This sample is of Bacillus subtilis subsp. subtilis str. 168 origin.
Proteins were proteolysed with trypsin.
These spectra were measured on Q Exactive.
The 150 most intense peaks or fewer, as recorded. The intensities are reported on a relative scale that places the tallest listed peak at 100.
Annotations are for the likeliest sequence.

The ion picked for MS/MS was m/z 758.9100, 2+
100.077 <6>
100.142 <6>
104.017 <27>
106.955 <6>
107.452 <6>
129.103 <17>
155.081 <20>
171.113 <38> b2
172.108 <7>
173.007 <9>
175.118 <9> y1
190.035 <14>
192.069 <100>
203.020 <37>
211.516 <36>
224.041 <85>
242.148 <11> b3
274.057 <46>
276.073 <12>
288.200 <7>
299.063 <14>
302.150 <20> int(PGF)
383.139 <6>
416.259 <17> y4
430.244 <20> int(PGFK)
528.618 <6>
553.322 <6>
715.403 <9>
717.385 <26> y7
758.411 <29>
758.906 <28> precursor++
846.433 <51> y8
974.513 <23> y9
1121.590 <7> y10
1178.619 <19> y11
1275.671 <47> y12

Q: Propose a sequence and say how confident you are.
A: LGAPGFKETAEALGR
Estimated probability: 99%